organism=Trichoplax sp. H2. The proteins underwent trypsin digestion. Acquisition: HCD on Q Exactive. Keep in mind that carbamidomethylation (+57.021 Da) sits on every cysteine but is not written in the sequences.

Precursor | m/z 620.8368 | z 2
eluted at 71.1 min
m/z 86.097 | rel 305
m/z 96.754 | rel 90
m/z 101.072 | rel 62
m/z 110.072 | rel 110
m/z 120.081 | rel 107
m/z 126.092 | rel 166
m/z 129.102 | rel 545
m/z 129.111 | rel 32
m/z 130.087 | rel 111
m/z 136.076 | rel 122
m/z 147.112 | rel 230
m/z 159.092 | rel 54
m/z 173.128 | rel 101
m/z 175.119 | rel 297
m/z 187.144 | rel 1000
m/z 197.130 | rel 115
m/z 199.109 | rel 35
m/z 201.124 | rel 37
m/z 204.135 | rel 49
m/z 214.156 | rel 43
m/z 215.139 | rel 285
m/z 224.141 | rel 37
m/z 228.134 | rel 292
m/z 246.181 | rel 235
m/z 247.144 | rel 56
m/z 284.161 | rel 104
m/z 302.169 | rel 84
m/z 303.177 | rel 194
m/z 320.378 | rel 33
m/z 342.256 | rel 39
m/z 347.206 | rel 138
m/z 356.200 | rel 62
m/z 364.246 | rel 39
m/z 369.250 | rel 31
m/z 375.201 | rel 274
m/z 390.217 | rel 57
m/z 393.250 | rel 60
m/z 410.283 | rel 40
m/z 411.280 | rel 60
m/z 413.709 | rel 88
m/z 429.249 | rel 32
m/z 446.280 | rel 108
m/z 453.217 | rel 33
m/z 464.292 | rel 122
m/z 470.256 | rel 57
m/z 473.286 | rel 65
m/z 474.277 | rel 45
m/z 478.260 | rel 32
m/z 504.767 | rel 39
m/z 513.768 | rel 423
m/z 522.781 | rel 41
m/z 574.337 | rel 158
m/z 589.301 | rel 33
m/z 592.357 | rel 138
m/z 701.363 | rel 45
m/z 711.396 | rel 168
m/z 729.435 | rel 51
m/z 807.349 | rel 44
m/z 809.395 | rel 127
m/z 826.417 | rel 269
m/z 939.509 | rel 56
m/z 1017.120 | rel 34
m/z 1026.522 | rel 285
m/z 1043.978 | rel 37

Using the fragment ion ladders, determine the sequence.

With a charge of 2+, the precursor at m/z 620.8368 amounts to 1239.659 Da as a neutral molecule.

y ladder, read from the C-terminal end, beginning with water plus a proton (19.018):
y1 175.119: +156.101 = R
y2 303.177: +128.058 = Q
y4 473.286: +170.109 = possibly A + V, or G + L/I (order not shown)
y5 574.337: +101.051 = T
y6 711.396: +137.059 = H
y7 826.417: +115.021 = D
y8 939.509: +113.092 = L/I
y9 1026.522: +87.013 = S
Mass difference, last y ion to MH+: 214.14 = possibly L/I + T (order not shown)

The b ions, taken from the N-terminus, build up from a proton (1.007):
b2 215.139: +214.132 = possibly L/I + T (order not shown)
b3 302.169: +87.030 = S

What the steps support is <214.132>SLDHT<170.109>QR; they leave the rest open. Each L may be isoleucine.

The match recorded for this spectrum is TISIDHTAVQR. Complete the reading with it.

214.132: TI, 214.132 by calculation
170.109: AV, 170.106 by calculation
The peptide's calculated mass is 1239.657 Da.

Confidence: 99%
Ions assigned: 86.097 imm. L/I | 101.072 imm. Q | 110.072 imm. H | 173.128 internal IS-CO | 175.119 y1 | 187.144 a2 | 197.130 b2-H2O | 201.124 internal IS | 215.139 b2 | 228.134 internal VQ | 284.161 b3-H2O | 302.169 b3 | 303.177 y2 | 356.200 y6²⁺ | 413.709 y7²⁺ | 470.256 y8²⁺ | 473.286 y4 | 504.767 y9-H2O²⁺ | 513.768 y9²⁺ | 574.337 y5 | 711.396 y6 | 809.395 y7-NH3 | 826.417 y7 | 939.509 y8 | 1026.522 y9